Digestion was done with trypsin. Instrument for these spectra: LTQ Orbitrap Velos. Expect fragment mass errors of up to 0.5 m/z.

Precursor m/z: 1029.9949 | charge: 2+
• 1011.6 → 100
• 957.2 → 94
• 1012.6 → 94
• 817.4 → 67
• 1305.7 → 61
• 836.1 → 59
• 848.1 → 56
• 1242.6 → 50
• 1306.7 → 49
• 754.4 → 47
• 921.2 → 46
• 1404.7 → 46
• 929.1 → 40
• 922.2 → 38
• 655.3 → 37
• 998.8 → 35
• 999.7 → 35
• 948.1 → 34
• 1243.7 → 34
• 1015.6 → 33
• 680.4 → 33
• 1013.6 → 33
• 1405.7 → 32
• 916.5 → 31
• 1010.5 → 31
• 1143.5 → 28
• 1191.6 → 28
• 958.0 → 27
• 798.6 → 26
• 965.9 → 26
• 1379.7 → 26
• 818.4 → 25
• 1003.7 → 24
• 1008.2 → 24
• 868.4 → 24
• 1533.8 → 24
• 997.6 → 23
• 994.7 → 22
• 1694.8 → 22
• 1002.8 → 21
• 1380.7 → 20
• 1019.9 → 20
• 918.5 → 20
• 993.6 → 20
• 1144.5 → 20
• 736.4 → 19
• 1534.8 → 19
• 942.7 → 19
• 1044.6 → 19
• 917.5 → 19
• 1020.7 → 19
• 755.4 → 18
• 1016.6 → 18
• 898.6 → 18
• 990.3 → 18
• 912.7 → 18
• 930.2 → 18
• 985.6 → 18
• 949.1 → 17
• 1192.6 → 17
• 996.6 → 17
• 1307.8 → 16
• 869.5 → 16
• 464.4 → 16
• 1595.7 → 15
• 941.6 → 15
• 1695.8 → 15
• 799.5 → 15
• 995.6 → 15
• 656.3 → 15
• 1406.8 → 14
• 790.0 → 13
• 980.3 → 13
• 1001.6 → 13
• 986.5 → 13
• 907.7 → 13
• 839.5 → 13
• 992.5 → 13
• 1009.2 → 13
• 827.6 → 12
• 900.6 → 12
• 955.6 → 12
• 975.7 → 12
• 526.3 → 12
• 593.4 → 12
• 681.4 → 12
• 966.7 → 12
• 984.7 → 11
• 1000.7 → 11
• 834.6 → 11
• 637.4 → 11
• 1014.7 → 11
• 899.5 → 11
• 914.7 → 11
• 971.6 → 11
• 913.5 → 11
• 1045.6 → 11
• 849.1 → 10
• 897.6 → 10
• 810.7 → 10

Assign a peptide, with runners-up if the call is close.
TTGEHEVNFQVHSEVFAK
Reliability: 0.99

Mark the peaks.
464.4 is y4, 526.3 is b5, 593.4 is y5, 655.3 is b6, 656.3 is b6 13C, 680.4 is y6, 681.4 is y6 13C, 736.4 is b7-H2O, 754.4 is b7, 755.4 is b7 13C, 817.4 is y7, 818.4 is y7 13C, 836.1 is y14++, 848.1 is b15++, 868.4 is b8, 869.5 is b8 13C, 900.6 is y15++, 916.5 is y8, 917.5 is y8 13C, 929.1 is y16++, 957.2 is b17++, 1015.6 is b9, 1016.6 is b9 13C, 1044.6 is y9, 1045.6 is y9 13C, 1143.5 is b10, 1144.5 is b10 13C, 1191.6 is y10, 1192.6 is y10 13C, 1242.6 is b11, 1243.7 is b11 13C, 1305.7 is y11, 1306.7 is y11 13C, 1379.7 is b12, 1380.7 is b12 13C, 1404.7 is y12, 1405.7 is y12 13C, 1533.8 is y13, 1534.8 is y13 13C, 1595.7 is b14, 1694.8 is b15, 1695.8 is b15 13C